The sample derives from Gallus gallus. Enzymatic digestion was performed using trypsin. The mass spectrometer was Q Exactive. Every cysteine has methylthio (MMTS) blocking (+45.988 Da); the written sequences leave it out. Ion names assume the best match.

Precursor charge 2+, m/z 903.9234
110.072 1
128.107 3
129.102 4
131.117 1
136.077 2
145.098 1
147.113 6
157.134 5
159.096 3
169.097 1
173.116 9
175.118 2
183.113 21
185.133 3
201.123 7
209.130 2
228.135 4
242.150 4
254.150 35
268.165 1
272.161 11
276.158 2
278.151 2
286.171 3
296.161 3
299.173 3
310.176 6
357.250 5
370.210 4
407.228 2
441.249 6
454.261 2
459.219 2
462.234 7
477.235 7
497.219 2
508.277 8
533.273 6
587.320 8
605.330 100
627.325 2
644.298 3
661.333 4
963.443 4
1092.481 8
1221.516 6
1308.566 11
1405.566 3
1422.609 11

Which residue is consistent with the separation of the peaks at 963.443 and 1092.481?
They sit 129.038 apart, and that matches glutamate (E) (residue mass 129.043).

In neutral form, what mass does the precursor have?
First m/z − 1.00728, then × 2: 1805.832 Da.

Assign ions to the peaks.
mz,ion
147.113,y1 +K
310.176,y2 +Y
508.277,y4 +PT
605.330,y5 +P
963.443,y8 +END
1092.481,y9 +E
1221.516,y10 +E
1308.566,y11 +S
1422.609,y12 +N
201.123,b2 +VT
272.161,b3 +A
129.102,y1-H2O
587.320,y5-H2O
1405.566,y12-NH3
183.113,b2-H2O
254.150,b3-H2O
228.135,internal-LN
278.151,internal-PPT-H2O
296.161,internal-PPT
299.173,internal-ALN
136.077,imm. Y

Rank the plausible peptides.
VTALNSEEENDPPTYK
Certainty: confident